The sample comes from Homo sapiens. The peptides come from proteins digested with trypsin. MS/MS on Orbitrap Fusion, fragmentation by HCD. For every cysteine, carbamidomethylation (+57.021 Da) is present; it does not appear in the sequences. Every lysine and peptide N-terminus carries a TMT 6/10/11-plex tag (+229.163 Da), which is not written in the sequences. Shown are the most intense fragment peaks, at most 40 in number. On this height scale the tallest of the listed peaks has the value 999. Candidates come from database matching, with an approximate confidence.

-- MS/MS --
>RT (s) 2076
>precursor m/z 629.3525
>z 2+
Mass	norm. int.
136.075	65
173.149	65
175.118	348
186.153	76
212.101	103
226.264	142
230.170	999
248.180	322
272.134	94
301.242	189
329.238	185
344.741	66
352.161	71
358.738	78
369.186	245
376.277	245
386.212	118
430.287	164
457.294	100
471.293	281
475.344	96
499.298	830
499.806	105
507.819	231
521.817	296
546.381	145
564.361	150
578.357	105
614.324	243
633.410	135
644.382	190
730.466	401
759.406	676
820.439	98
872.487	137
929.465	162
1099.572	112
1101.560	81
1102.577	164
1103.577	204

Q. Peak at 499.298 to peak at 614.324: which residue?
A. Spacing 115.026 -> aspartate (D), residue mass 115.027.

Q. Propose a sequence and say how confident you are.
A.
1) VTVDDLPNR, 99%

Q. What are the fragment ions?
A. y1 (175.118), internal PN (212.101), tag ion (230.170), y2-NH3 (272.134), a1 (301.242), b1 (329.238), y3-NH3 (369.186), y3 (386.212), b2 (430.287), y4 (499.298), y5 (614.324), b4 (644.382), b5 (759.406), b6 (872.487), y8 (929.465)

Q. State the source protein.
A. Death-inducer obliterator 1 (DIDO1, Q9BTC0), residues 1439 to 1447.

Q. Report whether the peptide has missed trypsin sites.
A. There are none.